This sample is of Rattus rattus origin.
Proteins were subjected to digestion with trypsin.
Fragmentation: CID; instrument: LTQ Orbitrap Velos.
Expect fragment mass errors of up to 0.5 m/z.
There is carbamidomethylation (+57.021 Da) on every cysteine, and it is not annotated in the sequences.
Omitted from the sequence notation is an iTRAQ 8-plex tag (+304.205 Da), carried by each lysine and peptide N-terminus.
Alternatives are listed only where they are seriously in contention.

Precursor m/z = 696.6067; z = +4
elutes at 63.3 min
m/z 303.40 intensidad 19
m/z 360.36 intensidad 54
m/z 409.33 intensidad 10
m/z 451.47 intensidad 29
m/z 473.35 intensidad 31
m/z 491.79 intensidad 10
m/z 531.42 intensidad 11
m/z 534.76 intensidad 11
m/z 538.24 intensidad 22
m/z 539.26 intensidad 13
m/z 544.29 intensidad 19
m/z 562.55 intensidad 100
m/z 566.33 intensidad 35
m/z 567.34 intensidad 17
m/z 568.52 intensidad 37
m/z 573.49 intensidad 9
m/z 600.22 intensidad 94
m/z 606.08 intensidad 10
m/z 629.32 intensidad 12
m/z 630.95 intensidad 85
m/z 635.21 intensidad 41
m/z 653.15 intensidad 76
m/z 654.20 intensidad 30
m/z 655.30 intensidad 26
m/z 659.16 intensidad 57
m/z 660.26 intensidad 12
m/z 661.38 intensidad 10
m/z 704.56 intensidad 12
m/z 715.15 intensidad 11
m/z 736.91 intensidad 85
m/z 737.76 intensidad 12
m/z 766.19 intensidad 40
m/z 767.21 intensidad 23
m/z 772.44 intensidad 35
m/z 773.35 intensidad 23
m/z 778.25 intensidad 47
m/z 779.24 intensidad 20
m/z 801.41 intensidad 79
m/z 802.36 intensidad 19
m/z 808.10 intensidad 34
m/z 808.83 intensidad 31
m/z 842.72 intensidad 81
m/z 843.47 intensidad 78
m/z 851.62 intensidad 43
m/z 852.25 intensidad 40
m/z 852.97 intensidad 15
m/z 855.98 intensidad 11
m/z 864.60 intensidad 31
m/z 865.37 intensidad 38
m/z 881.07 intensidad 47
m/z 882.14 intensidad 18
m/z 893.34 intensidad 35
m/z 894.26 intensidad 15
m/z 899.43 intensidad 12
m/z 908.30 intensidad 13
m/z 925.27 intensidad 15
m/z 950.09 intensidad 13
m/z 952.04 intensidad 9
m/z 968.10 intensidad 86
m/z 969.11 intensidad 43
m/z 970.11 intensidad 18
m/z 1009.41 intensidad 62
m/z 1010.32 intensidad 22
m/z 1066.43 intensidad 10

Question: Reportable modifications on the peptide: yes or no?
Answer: Yes. Modification(s): oxidation on M20.

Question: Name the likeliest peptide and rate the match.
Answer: LSRGQAVEDVLETLSDIDEM[Oxidation]SR, firm

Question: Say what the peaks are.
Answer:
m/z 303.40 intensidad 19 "none"
m/z 360.36 intensidad 54 "none"
m/z 409.33 intensidad 10 "none"
m/z 451.47 intensidad 29 "none"
m/z 473.35 intensidad 31 "none"
m/z 491.79 intensidad 10 "none"
m/z 531.42 intensidad 11 "none"
m/z 534.76 intensidad 11 "none"
m/z 538.24 intensidad 22 "y4"
m/z 539.26 intensidad 13 "none"
m/z 544.29 intensidad 19 "none"
m/z 562.55 intensidad 100 "none"
m/z 566.33 intensidad 35 "none"
m/z 567.34 intensidad 17 "none"
m/z 568.52 intensidad 37 "none"
m/z 573.49 intensidad 9 "b8^2"
m/z 600.22 intensidad 94 "none"
m/z 606.08 intensidad 10 "none"
m/z 629.32 intensidad 12 "none"
m/z 630.95 intensidad 85 "b9^2"
m/z 635.21 intensidad 41 "none"
m/z 653.15 intensidad 76 "y5"
m/z 654.20 intensidad 30 "y5 iso1"
m/z 655.30 intensidad 26 "none"
m/z 659.16 intensidad 57 "none"
m/z 660.26 intensidad 12 "none"
m/z 661.38 intensidad 10 "none"
m/z 704.56 intensidad 12 "none"
m/z 715.15 intensidad 11 "none"
m/z 736.91 intensidad 85 "b11^2"
m/z 737.76 intensidad 12 "none"
m/z 766.19 intensidad 40 "y6"
m/z 767.21 intensidad 23 "y6 iso1"
m/z 772.44 intensidad 35 "none"
m/z 773.35 intensidad 23 "none"
m/z 778.25 intensidad 47 "none"
m/z 779.24 intensidad 20 "none"
m/z 801.41 intensidad 79 "b12^2"
m/z 802.36 intensidad 19 "none"
m/z 808.10 intensidad 34 "none"
m/z 808.83 intensidad 31 "none"
m/z 842.72 intensidad 81 "none"
m/z 843.47 intensidad 78 "none"
m/z 851.62 intensidad 43 "b13^2"
m/z 852.25 intensidad 40 "none"
m/z 852.97 intensidad 15 "none"
m/z 855.98 intensidad 11 "none"
m/z 864.60 intensidad 31 "none"
m/z 865.37 intensidad 38 "none"
m/z 881.07 intensidad 47 "y7"
m/z 882.14 intensidad 18 "y7 iso1"
m/z 893.34 intensidad 35 "none"
m/z 894.26 intensidad 15 "none"
m/z 899.43 intensidad 12 "b6-18 or b14-18^2"
m/z 908.30 intensidad 13 "b14^2"
m/z 925.27 intensidad 15 "none"
m/z 950.09 intensidad 13 "none"
m/z 952.04 intensidad 9 "b15^2"
m/z 968.10 intensidad 86 "y8"
m/z 969.11 intensidad 43 "y8 iso1"
m/z 970.11 intensidad 18 "none"
m/z 1009.41 intensidad 62 "b16^2"
m/z 1010.32 intensidad 22 "none"
m/z 1066.43 intensidad 10 "b17^2"

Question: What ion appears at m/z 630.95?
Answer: The m/z 630.95 peak is b9^2, meaning the first 9 residues (LSRGQAVED), charge 2+.

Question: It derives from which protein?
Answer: Integrator complex subunit 1 (Ints1, F1M8D7, Rattus norvegicus), residues 2085 to 2106.